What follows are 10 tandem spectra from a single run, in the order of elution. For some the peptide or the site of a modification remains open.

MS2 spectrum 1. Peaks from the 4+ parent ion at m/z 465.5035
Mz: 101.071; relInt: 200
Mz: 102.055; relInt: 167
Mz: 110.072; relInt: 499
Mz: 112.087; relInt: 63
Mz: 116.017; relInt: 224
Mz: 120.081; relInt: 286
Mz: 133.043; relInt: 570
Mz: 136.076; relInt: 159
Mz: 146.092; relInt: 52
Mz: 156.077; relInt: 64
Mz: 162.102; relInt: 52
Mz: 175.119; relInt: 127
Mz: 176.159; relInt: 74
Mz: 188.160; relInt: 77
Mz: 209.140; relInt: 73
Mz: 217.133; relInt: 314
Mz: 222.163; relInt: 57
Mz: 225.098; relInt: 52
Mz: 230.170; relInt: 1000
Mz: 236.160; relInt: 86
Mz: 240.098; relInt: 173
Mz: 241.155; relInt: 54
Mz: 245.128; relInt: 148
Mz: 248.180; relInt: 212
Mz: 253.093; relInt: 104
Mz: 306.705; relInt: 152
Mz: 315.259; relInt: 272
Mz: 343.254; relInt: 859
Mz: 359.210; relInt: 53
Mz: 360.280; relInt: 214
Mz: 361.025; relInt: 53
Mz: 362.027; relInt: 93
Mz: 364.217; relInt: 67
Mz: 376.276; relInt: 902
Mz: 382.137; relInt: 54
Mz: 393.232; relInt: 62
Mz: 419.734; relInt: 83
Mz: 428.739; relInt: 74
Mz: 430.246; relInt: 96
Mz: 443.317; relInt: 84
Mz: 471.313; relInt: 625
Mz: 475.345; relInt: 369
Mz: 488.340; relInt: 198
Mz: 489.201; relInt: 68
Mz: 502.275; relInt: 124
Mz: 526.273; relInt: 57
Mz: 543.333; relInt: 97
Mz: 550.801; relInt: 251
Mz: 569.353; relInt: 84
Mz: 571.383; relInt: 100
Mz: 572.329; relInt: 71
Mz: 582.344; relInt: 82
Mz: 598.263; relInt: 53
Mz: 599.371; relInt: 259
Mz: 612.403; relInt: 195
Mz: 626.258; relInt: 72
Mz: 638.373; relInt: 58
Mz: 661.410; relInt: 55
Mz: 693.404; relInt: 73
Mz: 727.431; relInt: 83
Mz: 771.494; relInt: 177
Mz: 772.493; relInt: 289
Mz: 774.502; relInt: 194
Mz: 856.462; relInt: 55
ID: [+229.1629]-LQQC[+57.0215]PFEDHVK[+229.1629]
Reliability: 99%
Mods: a TMT 6/10/11-plex tag on the N-terminus, carbamidomethylation on C4 and a TMT 6/10/11-plex tag on K11
Chemical formula: C77[13C]8H133N19[15N]2O23S
Theoretical neutral mass: 1857.9813 Da
Matched intensity: 70%
Observed mass: 1857.985 Da
Stretches of unproven order: none
Peak annotations: 376.276 -> y1+, 475.345 -> y2+, 612.403 -> y3+, 306.705 -> y3++, 727.431 -> y4+, 364.217 -> y4++, 428.739 -> y5++, 502.275 -> y6++, 550.801 -> y7++, 343.254 -> b1+, 471.313 -> b2+, 599.371 -> b3+, 856.462 -> b5+, 419.734 -> y5-H2O++, 582.344 -> b3-NH3+, 315.259 -> a1+, 443.317 -> a2+, 571.383 -> a3+, 217.133 -> internal-PF-CO, 225.098 -> internal-DH-CO, 245.128 -> internal-PF, 253.093 -> internal-DH, 382.137 -> internal-EDH, 489.201 -> internal-PFED, 626.258 -> internal-PFEDH, 101.071 -> imm. Q, 102.055 -> imm. E, 110.072 -> imm. H, 120.081 -> imm. F, 133.043 -> imm. C(cam), 230.170 -> cleaved tag

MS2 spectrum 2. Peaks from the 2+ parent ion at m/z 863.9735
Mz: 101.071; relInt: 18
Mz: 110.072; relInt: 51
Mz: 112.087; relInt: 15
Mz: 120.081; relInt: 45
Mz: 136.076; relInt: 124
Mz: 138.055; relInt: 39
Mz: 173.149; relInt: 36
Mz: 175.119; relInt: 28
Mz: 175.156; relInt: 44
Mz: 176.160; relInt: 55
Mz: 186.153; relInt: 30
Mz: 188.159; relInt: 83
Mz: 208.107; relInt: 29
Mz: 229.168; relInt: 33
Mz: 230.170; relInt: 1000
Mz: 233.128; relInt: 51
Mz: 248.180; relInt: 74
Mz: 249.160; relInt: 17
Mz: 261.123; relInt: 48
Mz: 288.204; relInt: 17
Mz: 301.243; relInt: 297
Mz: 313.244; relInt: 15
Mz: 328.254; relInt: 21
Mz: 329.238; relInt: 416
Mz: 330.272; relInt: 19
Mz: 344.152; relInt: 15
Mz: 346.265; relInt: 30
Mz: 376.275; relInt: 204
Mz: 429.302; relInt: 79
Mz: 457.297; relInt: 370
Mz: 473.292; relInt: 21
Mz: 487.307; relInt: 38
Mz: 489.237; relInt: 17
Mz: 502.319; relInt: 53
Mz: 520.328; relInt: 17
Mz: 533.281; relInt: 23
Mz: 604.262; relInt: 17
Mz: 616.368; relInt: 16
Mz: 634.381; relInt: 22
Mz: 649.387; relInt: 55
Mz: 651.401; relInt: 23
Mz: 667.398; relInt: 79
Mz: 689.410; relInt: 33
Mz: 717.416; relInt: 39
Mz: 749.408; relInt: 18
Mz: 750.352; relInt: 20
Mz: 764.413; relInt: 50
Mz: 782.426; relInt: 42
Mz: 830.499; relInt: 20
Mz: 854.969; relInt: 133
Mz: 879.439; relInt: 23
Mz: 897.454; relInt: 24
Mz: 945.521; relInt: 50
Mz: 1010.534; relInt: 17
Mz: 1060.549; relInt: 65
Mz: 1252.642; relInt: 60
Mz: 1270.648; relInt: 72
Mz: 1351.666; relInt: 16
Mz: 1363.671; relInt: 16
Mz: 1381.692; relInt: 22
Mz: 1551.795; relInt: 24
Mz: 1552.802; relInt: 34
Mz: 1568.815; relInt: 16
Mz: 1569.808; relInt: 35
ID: none found
Observed mass: 1725.932 Da

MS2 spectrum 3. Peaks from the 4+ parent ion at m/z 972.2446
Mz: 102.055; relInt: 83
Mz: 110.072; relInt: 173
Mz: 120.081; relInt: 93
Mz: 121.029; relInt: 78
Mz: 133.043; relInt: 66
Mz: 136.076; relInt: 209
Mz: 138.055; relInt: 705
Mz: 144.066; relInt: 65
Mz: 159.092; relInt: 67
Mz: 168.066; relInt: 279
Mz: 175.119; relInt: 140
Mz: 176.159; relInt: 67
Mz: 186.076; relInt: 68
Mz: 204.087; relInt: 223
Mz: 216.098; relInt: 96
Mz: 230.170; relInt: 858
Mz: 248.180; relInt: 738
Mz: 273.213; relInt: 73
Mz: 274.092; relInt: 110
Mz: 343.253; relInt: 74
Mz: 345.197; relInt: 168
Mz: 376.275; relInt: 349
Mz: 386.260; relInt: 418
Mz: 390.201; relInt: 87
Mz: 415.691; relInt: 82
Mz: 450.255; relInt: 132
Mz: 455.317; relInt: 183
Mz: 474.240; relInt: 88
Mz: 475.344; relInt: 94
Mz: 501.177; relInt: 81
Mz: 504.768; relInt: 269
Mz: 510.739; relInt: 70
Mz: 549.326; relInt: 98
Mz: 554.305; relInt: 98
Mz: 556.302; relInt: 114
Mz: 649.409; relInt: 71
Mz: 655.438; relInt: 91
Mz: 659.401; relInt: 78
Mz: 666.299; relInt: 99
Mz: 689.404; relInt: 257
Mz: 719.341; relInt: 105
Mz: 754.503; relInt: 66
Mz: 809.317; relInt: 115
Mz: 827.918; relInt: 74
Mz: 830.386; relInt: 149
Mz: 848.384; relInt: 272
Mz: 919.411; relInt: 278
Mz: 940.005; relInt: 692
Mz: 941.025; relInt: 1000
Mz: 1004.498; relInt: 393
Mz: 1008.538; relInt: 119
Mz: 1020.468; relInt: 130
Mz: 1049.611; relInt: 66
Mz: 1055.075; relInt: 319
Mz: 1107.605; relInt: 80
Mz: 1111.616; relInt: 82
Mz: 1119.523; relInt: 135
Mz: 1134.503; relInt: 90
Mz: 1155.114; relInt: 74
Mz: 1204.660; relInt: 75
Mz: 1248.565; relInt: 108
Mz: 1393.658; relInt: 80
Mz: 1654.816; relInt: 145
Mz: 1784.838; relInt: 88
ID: [+229.1629]-EDTGSEATNNTEVSLPK[+229.1629]PPVIEN[+0.9840]GYVEHMIR
Reliability: 98%
Mods: a TMT 6/10/11-plex tag on the N-terminus, a TMT 6/10/11-plex tag on K17 and deamidation on N23
Chemical formula: C162[13C]8H271N41[15N]2O58S
Theoretical neutral mass: 3884.9508 Da
Matched intensity: 33%
Observed mass: 3884.949 Da
Stretches of unproven order: E1-D2, T3-S5, T11-E12, V13-S14, P16-K17, P18-E22, G24-E27, H28-I30
Peak annotations: 175.119 -> y1+, 556.302 -> y4+, 1004.498 -> y8+, 1119.523 -> y9+, 1654.816 -> y14+, 827.918 -> y14++, 1055.075 -> y16++, 1111.616 -> y17++, 1204.660 -> y19++, 474.240 -> b2+, 719.341 -> b5+, 848.384 -> b6+, 919.411 -> b7+, 1020.468 -> b8+, 1134.503 -> b9+, 1248.565 -> b10+, 655.438 -> internal-SLPK[+229.1629], 102.055 -> imm. E, 110.072 -> imm. H, 136.076 -> imm. Y, 230.170 -> cleaved tag

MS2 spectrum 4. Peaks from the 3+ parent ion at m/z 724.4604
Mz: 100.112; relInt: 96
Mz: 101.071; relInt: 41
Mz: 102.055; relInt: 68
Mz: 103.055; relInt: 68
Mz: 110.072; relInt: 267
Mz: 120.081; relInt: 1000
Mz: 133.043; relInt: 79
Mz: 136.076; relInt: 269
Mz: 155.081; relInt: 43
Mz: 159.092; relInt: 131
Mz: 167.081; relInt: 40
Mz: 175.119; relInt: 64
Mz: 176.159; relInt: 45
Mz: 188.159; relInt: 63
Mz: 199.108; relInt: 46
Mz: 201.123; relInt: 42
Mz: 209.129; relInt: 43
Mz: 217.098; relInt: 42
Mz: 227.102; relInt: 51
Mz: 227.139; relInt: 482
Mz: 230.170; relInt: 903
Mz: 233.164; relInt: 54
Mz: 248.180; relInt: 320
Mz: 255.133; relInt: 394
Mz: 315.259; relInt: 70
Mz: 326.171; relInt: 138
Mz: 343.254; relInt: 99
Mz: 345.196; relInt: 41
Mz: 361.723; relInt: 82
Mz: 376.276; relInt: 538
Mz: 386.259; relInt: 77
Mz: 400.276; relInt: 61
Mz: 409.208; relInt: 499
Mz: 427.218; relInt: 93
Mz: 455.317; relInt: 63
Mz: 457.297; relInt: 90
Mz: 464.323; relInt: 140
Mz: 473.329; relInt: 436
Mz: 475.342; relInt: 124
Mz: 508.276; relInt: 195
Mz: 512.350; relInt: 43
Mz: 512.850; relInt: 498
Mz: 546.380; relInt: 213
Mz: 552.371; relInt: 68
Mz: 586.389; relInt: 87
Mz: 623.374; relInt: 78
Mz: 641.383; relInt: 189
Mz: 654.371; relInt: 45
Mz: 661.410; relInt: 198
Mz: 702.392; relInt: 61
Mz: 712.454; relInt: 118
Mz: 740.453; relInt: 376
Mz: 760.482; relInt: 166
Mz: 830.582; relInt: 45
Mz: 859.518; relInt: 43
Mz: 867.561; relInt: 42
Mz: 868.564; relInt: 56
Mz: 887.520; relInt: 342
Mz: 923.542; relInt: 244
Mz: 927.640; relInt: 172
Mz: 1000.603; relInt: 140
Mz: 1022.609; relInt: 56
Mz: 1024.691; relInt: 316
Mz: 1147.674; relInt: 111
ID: [+229.1629]-LGGPSVFIFPPK[+229.1629]PK[+229.1629]
Reliability: 99%
Mods: a TMT 6/10/11-plex tag on the N-terminus, a TMT 6/10/11-plex tag on K12 and a TMT 6/10/11-plex tag on K14
Chemical formula: C98[13C]12H174N19[15N]3O22
Theoretical neutral mass: 2170.3487 Da
Matched intensity: 54%
Observed mass: 2170.359 Da
Stretches of unproven order: P4-S5
Peak annotations: 376.276 -> y1+, 473.329 -> y2+, 830.582 -> y3+, 927.640 -> y4+, 464.323 -> y4++, 1024.691 -> y5+, 512.850 -> y5++, 586.389 -> y6++, 343.254 -> b1+, 400.276 -> b2+, 457.297 -> b3+, 641.383 -> b5+, 740.453 -> b6+, 887.520 -> b7+, 1000.603 -> b8+, 1147.674 -> b9+, 455.317 -> y2-H2O+, 623.374 -> b5-H2O+, 315.259 -> a1+, 712.454 -> a6+, 859.518 -> a7+, 155.081 -> internal-GP, 552.371 -> internal-PPK[+229.1629], 120.081 -> imm. F, 230.170 -> cleaved tag

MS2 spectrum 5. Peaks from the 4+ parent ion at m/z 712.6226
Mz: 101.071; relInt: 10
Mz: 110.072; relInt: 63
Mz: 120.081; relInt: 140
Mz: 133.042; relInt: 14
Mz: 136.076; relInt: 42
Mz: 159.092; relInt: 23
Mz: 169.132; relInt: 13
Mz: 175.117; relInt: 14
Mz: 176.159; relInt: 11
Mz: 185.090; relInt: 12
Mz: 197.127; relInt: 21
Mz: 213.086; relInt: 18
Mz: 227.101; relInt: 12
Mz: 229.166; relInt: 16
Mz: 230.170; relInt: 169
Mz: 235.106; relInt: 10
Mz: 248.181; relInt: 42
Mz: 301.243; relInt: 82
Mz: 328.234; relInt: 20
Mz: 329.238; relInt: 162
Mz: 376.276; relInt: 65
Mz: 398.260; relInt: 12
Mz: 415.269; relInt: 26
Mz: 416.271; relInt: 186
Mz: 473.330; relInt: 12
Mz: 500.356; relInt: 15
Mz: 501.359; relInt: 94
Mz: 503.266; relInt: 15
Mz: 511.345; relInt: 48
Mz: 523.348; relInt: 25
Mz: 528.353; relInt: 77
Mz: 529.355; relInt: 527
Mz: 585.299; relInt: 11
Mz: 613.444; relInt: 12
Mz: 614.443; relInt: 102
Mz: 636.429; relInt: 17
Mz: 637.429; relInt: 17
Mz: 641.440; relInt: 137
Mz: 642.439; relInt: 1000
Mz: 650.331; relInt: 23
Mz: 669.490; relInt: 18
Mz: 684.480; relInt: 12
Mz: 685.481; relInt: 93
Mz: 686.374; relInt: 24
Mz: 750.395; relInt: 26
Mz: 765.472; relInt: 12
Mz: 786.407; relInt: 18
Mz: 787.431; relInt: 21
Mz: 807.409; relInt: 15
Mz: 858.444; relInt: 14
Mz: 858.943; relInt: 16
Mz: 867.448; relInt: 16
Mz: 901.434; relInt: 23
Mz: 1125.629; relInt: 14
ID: [+229.1629]-TILDDLRAEDQFSVIDFNHNVR via the M+1 peak
Reliability: 70%
Alternatives: none of these - 30%
Observed mass: 2846.461 Da (M+1 peak)
Peak annotations: 175.117 -> y1+, 786.407 -> y6+, 901.434 -> y7+, 787.431 -> b5+, 686.374 -> b10++, 750.395 -> b11++, 867.448 -> b13++, 858.444 -> b20+++, 858.943 -> b13-NH3++, 101.071 -> imm. Q, 110.072 -> imm. H, 120.081 -> imm. F, 230.170 -> cleaved tag

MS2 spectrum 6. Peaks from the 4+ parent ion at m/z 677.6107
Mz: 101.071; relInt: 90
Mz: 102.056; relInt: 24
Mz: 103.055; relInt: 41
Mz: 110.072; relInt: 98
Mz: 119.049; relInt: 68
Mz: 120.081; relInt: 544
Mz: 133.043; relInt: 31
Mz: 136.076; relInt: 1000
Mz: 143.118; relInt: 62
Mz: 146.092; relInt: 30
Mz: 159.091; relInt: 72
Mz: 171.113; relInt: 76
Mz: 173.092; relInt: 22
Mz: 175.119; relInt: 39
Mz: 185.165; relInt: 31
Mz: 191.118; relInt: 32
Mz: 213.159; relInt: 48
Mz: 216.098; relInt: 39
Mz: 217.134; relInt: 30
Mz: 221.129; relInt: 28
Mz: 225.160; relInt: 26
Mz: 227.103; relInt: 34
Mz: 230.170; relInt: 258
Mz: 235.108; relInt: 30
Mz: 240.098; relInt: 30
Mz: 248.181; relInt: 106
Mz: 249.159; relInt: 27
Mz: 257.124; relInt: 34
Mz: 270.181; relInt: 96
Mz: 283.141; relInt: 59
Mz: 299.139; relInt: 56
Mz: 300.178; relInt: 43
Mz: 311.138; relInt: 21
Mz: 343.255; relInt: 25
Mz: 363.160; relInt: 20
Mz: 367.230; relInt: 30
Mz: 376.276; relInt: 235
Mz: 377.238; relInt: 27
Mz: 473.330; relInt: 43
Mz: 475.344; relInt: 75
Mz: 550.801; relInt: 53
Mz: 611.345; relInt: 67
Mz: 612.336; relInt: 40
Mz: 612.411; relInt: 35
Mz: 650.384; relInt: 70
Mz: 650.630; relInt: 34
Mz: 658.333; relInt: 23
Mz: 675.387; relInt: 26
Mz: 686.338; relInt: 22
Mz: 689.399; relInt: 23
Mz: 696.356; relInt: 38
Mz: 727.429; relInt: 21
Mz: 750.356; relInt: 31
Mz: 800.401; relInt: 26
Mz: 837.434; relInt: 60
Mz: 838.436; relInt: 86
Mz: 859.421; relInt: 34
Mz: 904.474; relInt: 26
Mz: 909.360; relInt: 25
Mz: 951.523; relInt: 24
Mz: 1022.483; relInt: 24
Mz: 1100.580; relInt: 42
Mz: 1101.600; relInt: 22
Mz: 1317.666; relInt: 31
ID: GLVLVAFSQYLQQC[+57.0215]PFEDHVK[+229.1629]
Reliability: 90%
Mods: carbamidomethylation on C14 and a TMT 6/10/11-plex tag on K21
Chemical formula: C122[13C]4H192N29[15N]O34S
Theoretical neutral mass: 2706.4042 Da
Matched intensity: 64%
Observed mass: 2706.414 Da
Stretches of unproven order: G1-L2, L4-C14, P15-E17, D18-H19
Peak annotations: 376.276 -> y1+, 475.344 -> y2+, 727.429 -> y4+, 550.801 -> y7++, 171.113 -> b2+, 270.181 -> b3+, 686.338 -> y9-NH3++, 750.356 -> y10-NH3++, 143.118 -> a2+, 185.165 -> internal-LV-CO, 213.159 -> internal-LV, 216.098 -> internal-SQ, 235.108 -> internal-FS, 257.124 -> internal-QQ, 101.071 -> imm. Q, 102.056 -> imm. E, 110.072 -> imm. H, 120.081 -> imm. F, 133.043 -> imm. C(cam), 136.076 -> imm. Y, 230.170 -> cleaved tag

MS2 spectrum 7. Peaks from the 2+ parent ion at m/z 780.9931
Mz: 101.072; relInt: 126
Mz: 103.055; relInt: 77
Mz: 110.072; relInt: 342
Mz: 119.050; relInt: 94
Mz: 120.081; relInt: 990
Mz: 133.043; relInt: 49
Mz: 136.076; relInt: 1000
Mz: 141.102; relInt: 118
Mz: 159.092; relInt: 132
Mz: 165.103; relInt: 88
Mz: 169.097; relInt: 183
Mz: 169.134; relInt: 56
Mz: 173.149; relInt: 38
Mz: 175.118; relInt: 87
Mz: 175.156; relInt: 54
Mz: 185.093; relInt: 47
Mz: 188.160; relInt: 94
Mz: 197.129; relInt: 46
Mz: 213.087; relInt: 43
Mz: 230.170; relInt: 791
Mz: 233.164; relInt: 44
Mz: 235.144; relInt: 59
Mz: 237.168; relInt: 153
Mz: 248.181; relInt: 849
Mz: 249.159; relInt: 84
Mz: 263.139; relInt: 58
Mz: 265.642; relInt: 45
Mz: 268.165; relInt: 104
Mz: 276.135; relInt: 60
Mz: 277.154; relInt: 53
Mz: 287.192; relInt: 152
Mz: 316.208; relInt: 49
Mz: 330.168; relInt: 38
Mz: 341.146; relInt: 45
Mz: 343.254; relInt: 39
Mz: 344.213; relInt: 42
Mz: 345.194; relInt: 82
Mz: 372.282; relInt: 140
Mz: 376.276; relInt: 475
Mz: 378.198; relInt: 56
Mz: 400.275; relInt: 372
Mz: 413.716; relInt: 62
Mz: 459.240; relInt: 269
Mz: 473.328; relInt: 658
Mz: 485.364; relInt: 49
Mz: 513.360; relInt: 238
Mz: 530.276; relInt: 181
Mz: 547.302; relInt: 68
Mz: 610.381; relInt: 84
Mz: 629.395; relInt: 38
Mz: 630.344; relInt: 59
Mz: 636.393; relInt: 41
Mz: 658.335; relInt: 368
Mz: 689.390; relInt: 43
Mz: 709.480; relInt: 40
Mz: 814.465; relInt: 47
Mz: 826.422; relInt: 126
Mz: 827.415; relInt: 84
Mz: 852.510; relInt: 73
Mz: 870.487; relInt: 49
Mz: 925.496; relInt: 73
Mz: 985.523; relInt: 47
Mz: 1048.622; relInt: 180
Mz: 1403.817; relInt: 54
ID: [+229.1629]-GLLPVLESFK[+229.1629]
Reliability: 98%
Mods: a TMT 6/10/11-plex tag on the N-terminus and a TMT 6/10/11-plex tag on K10
Chemical formula: C69[13C]8H127N13[15N]2O18
Theoretical neutral mass: 1559.9693 Da
Matched intensity: 35%
Observed mass: 1559.972 Da
Stretches of unproven order: P4-V5, L6-E7, S8-F9
Peak annotations: 376.276 -> y1+, 610.381 -> y3+, 852.510 -> y5+, 1048.622 -> y7+, 287.192 -> b1+, 400.275 -> b2+, 513.360 -> b3+, 709.480 -> b5+, 372.282 -> a2+, 485.364 -> a3+, 330.168 -> internal-LES, 120.081 -> imm. F, 230.170 -> cleaved tag

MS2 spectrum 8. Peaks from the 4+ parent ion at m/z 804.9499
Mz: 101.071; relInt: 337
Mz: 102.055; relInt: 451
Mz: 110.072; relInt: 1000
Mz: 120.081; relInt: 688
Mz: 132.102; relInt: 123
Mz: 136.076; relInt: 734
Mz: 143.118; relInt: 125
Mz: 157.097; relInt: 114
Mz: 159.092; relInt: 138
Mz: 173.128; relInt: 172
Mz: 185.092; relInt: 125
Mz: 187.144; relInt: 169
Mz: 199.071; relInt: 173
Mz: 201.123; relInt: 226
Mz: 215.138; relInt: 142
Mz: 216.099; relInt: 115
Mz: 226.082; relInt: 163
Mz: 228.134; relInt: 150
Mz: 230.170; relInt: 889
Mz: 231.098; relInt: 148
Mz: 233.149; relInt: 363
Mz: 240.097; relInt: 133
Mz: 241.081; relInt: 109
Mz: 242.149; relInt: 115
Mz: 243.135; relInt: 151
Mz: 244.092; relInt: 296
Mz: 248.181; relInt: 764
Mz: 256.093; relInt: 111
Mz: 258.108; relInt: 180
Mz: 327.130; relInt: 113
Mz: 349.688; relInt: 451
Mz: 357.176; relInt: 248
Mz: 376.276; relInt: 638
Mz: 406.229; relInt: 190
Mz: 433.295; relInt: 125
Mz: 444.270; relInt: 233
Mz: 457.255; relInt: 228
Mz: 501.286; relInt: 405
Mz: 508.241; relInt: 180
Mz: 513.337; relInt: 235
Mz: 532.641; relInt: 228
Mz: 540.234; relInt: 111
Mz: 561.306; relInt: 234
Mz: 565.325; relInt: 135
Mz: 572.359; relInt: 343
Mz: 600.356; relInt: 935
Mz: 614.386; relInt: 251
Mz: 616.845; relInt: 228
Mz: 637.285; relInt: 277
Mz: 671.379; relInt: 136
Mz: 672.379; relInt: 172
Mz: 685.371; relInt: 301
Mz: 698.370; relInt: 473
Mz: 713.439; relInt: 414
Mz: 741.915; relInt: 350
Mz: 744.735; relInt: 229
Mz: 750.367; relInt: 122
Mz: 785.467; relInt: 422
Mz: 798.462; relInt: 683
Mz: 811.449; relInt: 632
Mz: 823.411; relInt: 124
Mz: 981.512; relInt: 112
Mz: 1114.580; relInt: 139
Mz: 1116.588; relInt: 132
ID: [+229.1629]-TTEHIPPQVHLLPPPSEELALNELVTL
Reliability: 90%
Mods: a TMT 6/10/11-plex tag on the N-terminus
Chemical formula: C144[13C]4H239N34[15N]O44
Theoretical neutral mass: 3215.7645 Da
Matched intensity: 46%
Observed mass: 3215.770 Da
Stretches of unproven order: T1-E3, P6-V9, P13-E18, L19-V25
Peak annotations: 132.102 -> y1+, 233.149 -> y2+, 561.306 -> b3+, 698.370 -> b4+, 349.688 -> b4++, 811.449 -> b5+, 406.229 -> b5++, 616.845 -> b9++, 685.371 -> b10++, 457.255 -> b10+++, 741.915 -> b11++, 798.462 -> b12++, 532.641 -> b12+++, 1116.588 -> b18++, 744.735 -> b18+++, 215.138 -> y2-H2O+, 357.176 -> internal-LNE, 508.241 -> internal-PPPSE, 637.285 -> internal-PPPSEE, 672.379 -> internal-PPQVHL, 101.071 -> imm. Q, 102.055 -> imm. E, 110.072 -> imm. H, 230.170 -> cleaved tag

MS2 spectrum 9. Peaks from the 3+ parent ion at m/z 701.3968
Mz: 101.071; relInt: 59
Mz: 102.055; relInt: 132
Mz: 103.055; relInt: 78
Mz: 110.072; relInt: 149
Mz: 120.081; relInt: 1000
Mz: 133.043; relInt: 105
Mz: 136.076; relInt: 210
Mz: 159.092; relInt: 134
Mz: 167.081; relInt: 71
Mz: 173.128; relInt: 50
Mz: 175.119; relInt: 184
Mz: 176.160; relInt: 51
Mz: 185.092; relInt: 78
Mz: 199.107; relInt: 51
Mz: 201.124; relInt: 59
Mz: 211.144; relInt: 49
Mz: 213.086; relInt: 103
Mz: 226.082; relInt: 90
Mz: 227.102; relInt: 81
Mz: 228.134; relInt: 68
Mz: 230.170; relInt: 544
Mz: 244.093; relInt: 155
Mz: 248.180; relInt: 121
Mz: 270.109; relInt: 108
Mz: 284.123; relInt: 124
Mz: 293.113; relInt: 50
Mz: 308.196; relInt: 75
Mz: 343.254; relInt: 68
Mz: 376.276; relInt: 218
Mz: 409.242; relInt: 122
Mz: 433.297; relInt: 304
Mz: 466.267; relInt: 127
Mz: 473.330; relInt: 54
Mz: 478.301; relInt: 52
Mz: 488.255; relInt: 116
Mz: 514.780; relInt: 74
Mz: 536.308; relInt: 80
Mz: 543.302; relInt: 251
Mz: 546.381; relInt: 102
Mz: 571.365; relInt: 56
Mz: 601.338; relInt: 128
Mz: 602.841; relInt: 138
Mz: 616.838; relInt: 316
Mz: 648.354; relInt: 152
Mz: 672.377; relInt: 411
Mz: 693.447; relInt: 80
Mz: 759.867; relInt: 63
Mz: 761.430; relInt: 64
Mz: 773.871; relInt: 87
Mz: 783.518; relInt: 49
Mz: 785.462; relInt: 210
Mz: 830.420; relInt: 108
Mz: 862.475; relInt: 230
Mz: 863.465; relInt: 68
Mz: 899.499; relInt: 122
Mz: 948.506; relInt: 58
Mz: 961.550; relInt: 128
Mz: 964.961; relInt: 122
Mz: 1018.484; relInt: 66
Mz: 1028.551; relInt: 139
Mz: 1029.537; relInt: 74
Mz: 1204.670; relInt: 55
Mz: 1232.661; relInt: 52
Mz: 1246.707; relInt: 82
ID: [+229.1629]-EELALNELVTLTC[+57.0215]LVR
Reliability: 99%
Mods: a TMT 6/10/11-plex tag on the N-terminus and carbamidomethylation on C13
Chemical formula: C89[13C]4H161N22[15N]O29S
Theoretical neutral mass: 2101.1656 Da
Matched intensity: 31%
Observed mass: 2101.169 Da
Stretches of unproven order: E1-E2, T12-V15
Peak annotations: 175.119 -> y1+, 648.354 -> y5+, 761.430 -> y6+, 862.475 -> y7+, 961.550 -> y8+, 488.255 -> b2+, 601.338 -> b3+, 672.377 -> b4+, 785.462 -> b5+, 899.499 -> b6+, 1028.551 -> b7+, 102.055 -> imm. E, 133.043 -> imm. C(cam), 230.170 -> cleaved tag

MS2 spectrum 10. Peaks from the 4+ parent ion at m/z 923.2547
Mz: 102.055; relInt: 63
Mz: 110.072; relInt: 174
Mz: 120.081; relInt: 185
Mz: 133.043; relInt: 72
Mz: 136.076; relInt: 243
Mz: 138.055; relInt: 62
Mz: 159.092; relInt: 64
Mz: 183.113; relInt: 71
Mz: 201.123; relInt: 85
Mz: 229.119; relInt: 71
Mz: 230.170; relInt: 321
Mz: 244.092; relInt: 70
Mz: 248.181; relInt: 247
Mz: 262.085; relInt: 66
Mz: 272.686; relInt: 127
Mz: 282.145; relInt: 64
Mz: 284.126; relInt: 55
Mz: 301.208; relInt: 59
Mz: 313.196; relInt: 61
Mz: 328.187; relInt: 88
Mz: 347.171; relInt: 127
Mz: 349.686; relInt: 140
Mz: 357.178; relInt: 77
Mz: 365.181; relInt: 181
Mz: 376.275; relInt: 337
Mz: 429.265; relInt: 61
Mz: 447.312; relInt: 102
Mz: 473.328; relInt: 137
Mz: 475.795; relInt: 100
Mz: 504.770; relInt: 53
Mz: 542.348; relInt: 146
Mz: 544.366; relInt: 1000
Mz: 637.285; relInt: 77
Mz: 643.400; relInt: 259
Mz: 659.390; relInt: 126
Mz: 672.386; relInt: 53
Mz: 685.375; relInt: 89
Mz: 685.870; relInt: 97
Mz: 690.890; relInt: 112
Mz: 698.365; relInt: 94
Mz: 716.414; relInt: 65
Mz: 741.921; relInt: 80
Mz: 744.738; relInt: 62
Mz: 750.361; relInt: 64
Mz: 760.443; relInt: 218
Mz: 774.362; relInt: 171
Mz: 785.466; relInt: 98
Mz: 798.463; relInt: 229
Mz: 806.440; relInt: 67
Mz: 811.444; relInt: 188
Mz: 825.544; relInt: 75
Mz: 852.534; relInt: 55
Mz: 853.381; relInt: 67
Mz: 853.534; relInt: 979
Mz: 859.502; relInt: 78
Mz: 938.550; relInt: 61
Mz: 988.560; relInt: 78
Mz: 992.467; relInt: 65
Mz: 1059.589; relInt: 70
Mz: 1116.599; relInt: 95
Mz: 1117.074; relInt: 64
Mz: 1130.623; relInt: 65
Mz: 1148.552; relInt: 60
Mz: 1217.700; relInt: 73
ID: [+229.1629]-TTEHIPPQVHLLPPPSEELALNELVTLTC[+57.0215]LV
Reliability: 60%
Alternatives: none of these - 40%
Observed mass: 3688.990 Da
Peak annotations: 698.365 -> b4+, 349.686 -> b4++, 811.444 -> b5+, 685.375 -> b10++, 741.921 -> b11++, 798.463 -> b12++, 1116.599 -> b18++, 744.738 -> b18+++, 102.055 -> imm. E, 110.072 -> imm. H, 133.043 -> imm. C(cam), 230.170 -> cleaved tag

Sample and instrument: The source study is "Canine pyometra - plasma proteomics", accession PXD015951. Species sampled: Canis lupus familiaris. Plasma proteome profiles of dogs with pyometra, a uterine inflammatory disease from secondary bacterial infection, were compared with clinically healthy dogs. Six healthy and six affected bitches were analysed with TMT sixplex labelling, with a pooled internal standard in each set. Experimental condition: material: blood plasma. Proteins were digested with trypsin. Acquired on Q Exactive Plus.